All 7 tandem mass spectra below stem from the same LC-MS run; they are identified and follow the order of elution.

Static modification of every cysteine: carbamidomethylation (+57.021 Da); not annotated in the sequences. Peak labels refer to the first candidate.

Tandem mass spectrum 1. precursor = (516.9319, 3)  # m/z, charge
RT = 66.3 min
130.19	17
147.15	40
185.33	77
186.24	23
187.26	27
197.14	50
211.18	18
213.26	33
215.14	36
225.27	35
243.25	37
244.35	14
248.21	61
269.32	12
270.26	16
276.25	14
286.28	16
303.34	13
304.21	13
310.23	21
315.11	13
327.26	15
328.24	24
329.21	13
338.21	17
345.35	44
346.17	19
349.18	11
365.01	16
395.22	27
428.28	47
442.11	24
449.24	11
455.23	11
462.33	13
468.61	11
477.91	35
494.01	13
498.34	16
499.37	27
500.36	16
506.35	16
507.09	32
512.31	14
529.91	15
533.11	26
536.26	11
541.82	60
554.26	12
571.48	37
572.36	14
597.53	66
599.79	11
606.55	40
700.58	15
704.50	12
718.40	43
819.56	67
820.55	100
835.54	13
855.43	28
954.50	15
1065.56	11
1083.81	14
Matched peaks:
147.15: y1
197.14: a2
225.27: b2
248.21: y2
286.28: y5(2+) or y7(3+)
310.23: a3
338.21: b3
428.28: y7(2+)
449.24: b4-H2O
477.91: y8(2+)
506.35: y9(2+)
541.82: y10(2+)
554.26: y5-NH3
571.48: y5
572.36: y5 isotope
606.55: y11(2+)
718.40: y6
855.43: y7
954.50: y8
1065.56: y10-NH3
Candidate sequences:
* [Gln->pyro-Glu]-QLLEAGVHFGHETK 99%
Precursor error: +0.4 ppm; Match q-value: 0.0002; Species: Deinococcus radiodurans; Neutral mass: 1547.774 Da; Order not fixed by the main ion series: Q1-L2, G10-E12

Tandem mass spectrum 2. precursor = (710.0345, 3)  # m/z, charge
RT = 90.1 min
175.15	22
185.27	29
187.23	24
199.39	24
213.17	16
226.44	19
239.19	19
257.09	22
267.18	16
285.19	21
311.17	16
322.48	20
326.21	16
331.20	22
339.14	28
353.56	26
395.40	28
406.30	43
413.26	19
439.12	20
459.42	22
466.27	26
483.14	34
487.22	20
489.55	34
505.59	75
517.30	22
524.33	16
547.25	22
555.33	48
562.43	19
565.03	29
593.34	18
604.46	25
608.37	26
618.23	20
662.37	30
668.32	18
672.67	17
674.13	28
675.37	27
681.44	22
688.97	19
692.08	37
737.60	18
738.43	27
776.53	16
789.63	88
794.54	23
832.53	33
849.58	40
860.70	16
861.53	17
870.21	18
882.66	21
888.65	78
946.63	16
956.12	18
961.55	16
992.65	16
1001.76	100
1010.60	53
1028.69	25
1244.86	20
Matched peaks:
395.40: y8(2+)
406.30: y4
505.59: y5
555.33: b12-H2O(2+)
604.46: y6
737.60: b8-H2O
738.43: b8-NH3
789.63: y8
888.65: y9
1001.76: y10
1028.69: b11
1244.86: y13
Candidate sequences:
* QIAANAGEEGSVIVNAVVGSDK 90%
Precursor error: +0.4 ppm; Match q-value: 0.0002; Species: Deinococcus radiodurans; Neutral mass: 2127.082 Da; Order not fixed by the main ion series: Q1-E9, G10-S11, N15-A16, G19-K22

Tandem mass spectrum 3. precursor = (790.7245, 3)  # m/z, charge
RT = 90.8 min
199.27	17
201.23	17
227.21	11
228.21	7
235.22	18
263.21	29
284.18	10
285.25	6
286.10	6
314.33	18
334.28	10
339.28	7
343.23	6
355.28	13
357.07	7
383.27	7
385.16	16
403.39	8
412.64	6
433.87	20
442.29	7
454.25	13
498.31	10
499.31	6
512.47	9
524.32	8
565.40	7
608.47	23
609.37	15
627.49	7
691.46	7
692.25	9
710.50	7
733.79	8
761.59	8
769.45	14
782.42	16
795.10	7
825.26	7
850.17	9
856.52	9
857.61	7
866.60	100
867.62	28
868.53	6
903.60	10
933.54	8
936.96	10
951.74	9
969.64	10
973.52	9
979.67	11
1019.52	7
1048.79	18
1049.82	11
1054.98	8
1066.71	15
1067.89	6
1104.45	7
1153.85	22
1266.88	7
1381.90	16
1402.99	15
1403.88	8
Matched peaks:
235.22: a2
263.21: b2
334.28: b3
403.39: b4-H2O
433.87: y8(2+)
512.47: y4
565.40: b6
691.46: y13(2+)
761.59: b8
769.45: y7
856.52: b18-H2O(2+)
866.60: y8
867.62: y8 isotope
903.60: y17(2+)
979.67: y9
1066.71: y10
1067.89: y10 isotope
1153.85: y11
1266.88: y12
1381.90: y13
Candidate sequences:
* FDASSGPVDIDLSSLPGAEHISR 99%
Precursor error: +0.7 ppm; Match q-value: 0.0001; Species: Deinococcus radiodurans; Neutral mass: 2369.152 Da; Order not fixed by the main ion series: F1-D2, S4-G6, P7-V8, D9-I10, G17-E19, H20-R23

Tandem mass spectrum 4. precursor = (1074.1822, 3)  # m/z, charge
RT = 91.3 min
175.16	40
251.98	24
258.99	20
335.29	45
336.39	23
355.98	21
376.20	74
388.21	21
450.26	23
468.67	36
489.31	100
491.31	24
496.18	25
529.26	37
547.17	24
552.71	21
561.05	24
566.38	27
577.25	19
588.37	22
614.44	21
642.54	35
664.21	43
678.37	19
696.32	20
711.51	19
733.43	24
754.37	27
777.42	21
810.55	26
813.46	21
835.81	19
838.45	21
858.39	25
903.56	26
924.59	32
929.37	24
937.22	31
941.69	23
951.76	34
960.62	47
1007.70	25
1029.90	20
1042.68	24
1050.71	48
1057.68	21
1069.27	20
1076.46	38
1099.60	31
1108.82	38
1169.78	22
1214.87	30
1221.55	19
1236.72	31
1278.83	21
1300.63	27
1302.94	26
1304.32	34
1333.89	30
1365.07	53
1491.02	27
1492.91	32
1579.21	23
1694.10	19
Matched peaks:
175.16: y1
376.20: y3
489.31: y4
588.37: y5
614.44: a5
642.54: b5
711.51: a6
813.46: y7-H2O
929.37: b17(2+)
951.76: b8
1029.90: b19(2+)
1050.71: b9
1169.78: a10
1365.07: y12
1492.91: y13
Candidate sequences:
* LDEHFPLVVFQTGSGTQSNM[Oxidation]NANEVISNR 90%
Precursor error: -0.2 ppm; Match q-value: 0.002; Species: Deinococcus radiodurans; Neutral mass: 3219.525 Da; Order not fixed by the main ion series: L1-F5, P6-V8, F10-T16, S18-N19, M20-E24, S27-N28

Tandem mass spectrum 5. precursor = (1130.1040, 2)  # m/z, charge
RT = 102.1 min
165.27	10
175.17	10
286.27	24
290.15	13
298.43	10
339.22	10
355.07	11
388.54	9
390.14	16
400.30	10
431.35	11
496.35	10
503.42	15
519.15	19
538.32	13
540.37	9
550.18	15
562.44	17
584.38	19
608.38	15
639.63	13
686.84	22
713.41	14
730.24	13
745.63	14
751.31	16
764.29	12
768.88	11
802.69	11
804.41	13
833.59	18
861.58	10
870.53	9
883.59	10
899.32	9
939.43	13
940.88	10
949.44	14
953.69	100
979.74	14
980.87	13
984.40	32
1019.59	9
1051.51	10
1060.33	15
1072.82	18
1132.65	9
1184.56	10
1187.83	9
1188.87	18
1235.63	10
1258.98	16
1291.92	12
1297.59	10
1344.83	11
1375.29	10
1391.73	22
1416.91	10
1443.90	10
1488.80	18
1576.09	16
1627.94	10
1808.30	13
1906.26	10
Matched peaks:
388.54: y4
503.42: y5
870.53: y9-NH3
1072.82: y11 or b11
1187.83: y12 or b12
1391.73: y14
1808.30: y18
Candidate sequences:
* LIGAPPGYVGFDQGGLLTDAVAK 85%
Precursor error: -0.5 ppm; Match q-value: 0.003; Species: Deinococcus radiodurans; Neutral mass: 2258.193 Da; Order not fixed by the main ion series: L1-P5, P6-V9, G10-T18, A20-K23

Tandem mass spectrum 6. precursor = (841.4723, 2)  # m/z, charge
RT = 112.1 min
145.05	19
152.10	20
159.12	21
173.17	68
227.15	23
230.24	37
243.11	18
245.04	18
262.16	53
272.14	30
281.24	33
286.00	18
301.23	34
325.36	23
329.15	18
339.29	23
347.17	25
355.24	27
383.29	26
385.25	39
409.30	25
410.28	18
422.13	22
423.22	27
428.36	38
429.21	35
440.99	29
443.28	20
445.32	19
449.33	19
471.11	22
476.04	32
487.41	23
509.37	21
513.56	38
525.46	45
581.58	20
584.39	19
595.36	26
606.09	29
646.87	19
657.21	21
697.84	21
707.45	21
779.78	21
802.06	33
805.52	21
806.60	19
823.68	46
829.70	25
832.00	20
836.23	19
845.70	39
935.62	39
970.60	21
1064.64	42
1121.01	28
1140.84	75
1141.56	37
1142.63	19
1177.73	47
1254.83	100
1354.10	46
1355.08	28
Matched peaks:
145.05: a2
173.17: b2
230.24: b3
262.16: y2
329.15: b4
428.36: b5
487.41: y4-NH3
525.46: b6-NH3
845.70: y7
1140.84: y10
1254.83: y11
1354.10: y12
1355.08: y12 isotope
Candidate sequences:
* TAGVVNPVVLLDEIDK 90%
Precursor error: +0.1 ppm; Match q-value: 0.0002; Species: Deinococcus radiodurans; Neutral mass: 1680.930 Da; Order not fixed by the main ion series: T1-A2, P7-V9, L10-I14, D15-K16

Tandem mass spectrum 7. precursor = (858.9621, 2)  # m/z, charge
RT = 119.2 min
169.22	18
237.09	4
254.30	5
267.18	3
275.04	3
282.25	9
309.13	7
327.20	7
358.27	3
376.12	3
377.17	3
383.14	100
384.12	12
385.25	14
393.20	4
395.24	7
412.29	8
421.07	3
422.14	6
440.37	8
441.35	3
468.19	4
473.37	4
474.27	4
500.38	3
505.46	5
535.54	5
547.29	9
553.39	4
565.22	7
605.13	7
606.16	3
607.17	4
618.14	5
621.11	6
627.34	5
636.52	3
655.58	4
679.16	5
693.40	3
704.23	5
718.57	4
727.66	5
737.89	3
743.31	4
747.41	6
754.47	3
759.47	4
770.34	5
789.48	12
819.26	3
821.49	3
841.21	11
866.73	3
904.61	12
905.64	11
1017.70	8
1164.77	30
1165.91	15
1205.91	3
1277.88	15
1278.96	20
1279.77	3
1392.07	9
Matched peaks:
327.20: b4
412.29: a5
440.37: b5
441.35: b5 isotope
535.54: b6-H2O
547.29: y5
553.39: b6
789.48: y7
904.61: y8
1017.70: y9
1164.77: y10
1165.91: y10 isotope
1277.88: y11
Candidate sequences:
* SAPAIIFIDEIDSIGR 90%
Precursor error: +0.1 ppm; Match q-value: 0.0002; Species: Deinococcus radiodurans; Neutral mass: 1715.910 Da; Order not fixed by the main ion series: S1-A4, E10-I11, D12-R16

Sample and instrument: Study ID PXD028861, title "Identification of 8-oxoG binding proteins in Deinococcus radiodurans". organism=Deinococcus radiodurans R1 = ATCC 13939 = DSM 20539. The study searches for proteins in Deinococcus radiodurans that preferentially bind RNA carrying the oxidative lesion 8-oxoG. Whole-cell lysates were pulled down with biotinylated RNA oligonucleotides carrying 8-oxoG or unmodified guanine, and the bound proteins were identified by LC-MS/MS and compared between the two baits. Experimental condition: strain: R1 (ATCC 13939); material: whole-cell lysate; genotype: wild type; treatment: 8-oxoG-modified RNA bait; medium: TGY; time: harvested at OD600 0.8; extract: RNA affinity pull-down eluate. Protease used: trypsin. Fragmentation by HCD. Fragment m/z values are accurate only to about 0.5.